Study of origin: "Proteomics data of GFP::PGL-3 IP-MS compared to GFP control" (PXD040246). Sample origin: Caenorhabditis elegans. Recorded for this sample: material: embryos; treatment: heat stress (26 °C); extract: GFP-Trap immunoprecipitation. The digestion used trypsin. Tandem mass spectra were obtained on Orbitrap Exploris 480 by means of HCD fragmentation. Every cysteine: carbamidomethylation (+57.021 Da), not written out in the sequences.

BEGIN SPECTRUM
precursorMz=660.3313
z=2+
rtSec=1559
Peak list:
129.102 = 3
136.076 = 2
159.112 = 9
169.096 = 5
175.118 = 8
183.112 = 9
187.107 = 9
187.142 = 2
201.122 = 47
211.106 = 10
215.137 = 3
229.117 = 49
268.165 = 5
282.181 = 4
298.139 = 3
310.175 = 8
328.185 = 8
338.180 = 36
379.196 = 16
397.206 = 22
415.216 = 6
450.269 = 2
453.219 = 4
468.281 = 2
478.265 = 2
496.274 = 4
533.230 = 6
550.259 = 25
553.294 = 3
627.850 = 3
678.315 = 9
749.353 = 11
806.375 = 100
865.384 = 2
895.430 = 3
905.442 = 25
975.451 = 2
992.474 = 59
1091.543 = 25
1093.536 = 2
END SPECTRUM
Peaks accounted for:
- y7, 806.375
- y9, 992.474
- b2, 229.117
- a2, 201.122
- y2, 338.180
- y10, 1091.543
- y4, 550.259
- y8, 905.442
- b4-18, 397.206
- y6, 749.353
- b2-18, 211.106
- y5, 678.315
- int. VS, 187.107
- int. VS-28, 159.112
- b3, 328.185
- y1, 175.118
- b3-18, 310.175
- y4-17, 533.230
- b4, 415.216
- int. VS-18, 169.096
- b5-18, 496.274
- b6-18, 553.294
- y9-17, 975.451
- immonium Y, 136.076
Putative peptide: EVVSVGAQPDYR (99%)
Modifications: none
Chemical formula: C57H90N16O20
Theoretical neutral mass: 1318.6517 Da
Precursor error: -2.8 ppm
Intensity explained: 88%
Measured neutral mass: 1318.648 Da